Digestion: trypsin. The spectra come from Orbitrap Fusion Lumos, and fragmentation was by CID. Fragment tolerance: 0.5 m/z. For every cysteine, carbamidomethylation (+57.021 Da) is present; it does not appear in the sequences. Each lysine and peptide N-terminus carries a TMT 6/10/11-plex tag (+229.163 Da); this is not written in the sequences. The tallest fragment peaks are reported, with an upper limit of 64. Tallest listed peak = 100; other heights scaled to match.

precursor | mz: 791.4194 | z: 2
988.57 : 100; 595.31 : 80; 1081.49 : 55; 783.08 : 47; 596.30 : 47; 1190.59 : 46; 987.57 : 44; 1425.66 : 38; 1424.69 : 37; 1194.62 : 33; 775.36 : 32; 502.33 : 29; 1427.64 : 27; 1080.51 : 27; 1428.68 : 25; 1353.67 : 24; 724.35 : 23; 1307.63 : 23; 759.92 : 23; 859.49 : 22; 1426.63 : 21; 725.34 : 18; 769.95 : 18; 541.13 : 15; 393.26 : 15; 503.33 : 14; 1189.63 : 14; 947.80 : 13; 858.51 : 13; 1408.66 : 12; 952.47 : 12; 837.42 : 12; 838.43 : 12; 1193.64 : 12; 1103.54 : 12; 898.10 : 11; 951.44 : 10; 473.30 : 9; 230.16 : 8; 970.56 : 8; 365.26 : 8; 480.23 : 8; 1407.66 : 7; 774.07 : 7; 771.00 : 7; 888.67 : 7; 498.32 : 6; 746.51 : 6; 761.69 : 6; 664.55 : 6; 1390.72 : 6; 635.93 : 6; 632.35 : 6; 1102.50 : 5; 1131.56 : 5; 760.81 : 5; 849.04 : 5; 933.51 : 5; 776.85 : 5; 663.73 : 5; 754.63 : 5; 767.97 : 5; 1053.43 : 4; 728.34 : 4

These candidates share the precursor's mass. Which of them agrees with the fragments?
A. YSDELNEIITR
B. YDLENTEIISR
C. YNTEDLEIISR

A = YSDELNEIITR.

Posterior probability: 0.99
Assigned peaks:
502.33	y4
858.51	y7
987.57	y8
1102.50	y9
1189.63	y10
393.26	b1
480.23	b2
595.31	b3
724.35	b4
837.42	b5
951.44	b6
1080.51	b7
1193.64	b8
1407.66	b10
728.34	y6-17
970.56	y8-17
933.51	b6-18
1390.72	b10-17
365.26	a1